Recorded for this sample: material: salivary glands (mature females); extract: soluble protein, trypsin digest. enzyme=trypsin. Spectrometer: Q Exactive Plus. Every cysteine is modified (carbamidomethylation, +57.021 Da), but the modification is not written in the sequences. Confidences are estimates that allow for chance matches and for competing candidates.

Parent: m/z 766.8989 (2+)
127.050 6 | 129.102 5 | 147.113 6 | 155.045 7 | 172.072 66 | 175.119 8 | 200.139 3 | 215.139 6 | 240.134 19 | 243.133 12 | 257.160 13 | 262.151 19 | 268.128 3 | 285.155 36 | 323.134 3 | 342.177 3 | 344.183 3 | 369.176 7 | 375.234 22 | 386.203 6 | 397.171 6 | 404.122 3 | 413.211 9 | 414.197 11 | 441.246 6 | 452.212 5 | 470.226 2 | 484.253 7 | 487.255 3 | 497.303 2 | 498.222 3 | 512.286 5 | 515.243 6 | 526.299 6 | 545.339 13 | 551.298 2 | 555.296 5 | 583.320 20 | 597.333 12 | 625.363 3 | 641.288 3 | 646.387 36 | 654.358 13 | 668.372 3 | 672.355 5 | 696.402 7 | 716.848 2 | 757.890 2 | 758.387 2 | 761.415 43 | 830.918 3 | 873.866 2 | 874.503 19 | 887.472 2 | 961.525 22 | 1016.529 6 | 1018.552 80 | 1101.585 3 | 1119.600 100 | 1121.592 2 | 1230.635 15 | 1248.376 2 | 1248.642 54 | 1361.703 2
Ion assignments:
175.12	y1
262.15	y2
375.23	y3
545.34	y5
646.39	y6
761.42	y7
874.50	y8
961.53	y9
1018.55	y10
1119.60	y11
1248.64	y12
172.07	b2
285.16	b3
414.20	b4
515.24	b5
1101.59	y11-18
551.30	y11-18^2
1230.64	y12-18
672.36	y13-18^2
155.05	b2-17
268.13	b3-17
397.17	b4-17
498.22	b5-17
641.29	b7-18
257.16	a3
386.20	a4
757.89	parent-18^2
758.39	parent-17^2
215.14	int(IE-28)
243.13	int(IE)
344.18	int(IET)
Assignment: GNIETGSLDTGIISR [99%]
Modified residues: none
Elemental formula: C63H109N19O25
Monoisotopic mass: 1531.7842 Da
Mass error: -0.6 ppm
Share of listed intensity explained: 77%
Backbone bonds with an ion: 12 of 14
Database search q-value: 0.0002
Measured neutral mass: 1531.783 Da